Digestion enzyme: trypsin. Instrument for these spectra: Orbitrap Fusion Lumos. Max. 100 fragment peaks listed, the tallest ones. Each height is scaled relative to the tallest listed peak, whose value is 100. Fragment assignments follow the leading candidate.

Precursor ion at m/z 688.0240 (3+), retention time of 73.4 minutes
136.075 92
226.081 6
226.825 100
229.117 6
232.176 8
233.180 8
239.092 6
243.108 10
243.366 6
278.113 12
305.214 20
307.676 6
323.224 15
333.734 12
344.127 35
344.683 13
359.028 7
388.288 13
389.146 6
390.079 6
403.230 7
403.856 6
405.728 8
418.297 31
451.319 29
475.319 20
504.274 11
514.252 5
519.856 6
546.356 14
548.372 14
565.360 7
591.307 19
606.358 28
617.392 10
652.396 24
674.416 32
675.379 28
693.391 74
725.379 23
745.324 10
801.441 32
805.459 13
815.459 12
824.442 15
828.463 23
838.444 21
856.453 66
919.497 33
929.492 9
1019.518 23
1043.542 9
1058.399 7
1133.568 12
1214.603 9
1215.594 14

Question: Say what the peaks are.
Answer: 403.23: y3 | 504.27: y4 | 591.31: y5 | 344.68: y6^2+ | 801.44: y7 | 929.49: y8 | 1043.54: y9 | 418.30: b1 | 475.32: b2 | 606.36: b3 | 693.39: b4 | 856.45: b5 | 1019.52: b6 | 1133.57: b7 | 675.38: b4-H2O | 838.44: b5-H2O | 828.46: a5 | 229.12: int. ID | 243.11: int. NQ | 278.11: int. YN | 514.25: int. PSTID | 136.08: imm(Y) | 305.21: cleaved tag

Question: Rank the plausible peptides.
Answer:
1) [+304.2071]-IGMSYYNQLPSTIDR (prob. 99%)